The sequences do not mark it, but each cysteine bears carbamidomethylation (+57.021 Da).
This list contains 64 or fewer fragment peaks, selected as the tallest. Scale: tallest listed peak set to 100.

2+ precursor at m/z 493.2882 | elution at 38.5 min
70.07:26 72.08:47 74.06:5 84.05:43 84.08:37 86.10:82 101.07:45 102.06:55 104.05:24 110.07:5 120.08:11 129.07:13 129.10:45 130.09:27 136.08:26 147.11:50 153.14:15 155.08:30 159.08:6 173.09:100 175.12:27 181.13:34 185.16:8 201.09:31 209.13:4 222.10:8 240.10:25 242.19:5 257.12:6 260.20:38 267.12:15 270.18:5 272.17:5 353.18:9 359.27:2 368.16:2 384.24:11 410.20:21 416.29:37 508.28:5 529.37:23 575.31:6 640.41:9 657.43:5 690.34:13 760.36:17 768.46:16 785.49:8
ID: AEQQLGVLK [confident]
Mods: none; Elemental formula: C43H76N12O14; Calculated monoisotopic mass: 984.5604 Da; Share of listed intensity explained: 66%; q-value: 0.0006; Neutral mass: 984.562 Da
Annotation:
y1+ 147.11
y2+ 260.20
y3+ 359.27
y4+ 416.29
y5+ 529.37
y6+ 657.43
y7+ 785.49
b2+ 201.09
y1-H2O+ 129.10
y1-NH3+ 130.09
y2-H2O+ 242.19
y6-NH3+ 640.41
y7-NH3+ 768.46
a2+ 173.09
internal QQ 257.12
internal LGV 270.18
imm V 72.08
imm E-H2O 84.05
imm K-NH3 84.08
imm L/I 86.10
imm Q 101.07
imm E 102.06

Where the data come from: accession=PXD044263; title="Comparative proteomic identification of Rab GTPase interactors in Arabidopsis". Species: Arabidopsis thaliana. Protein digestion was performed with trypsin. Measured on Q Exactive.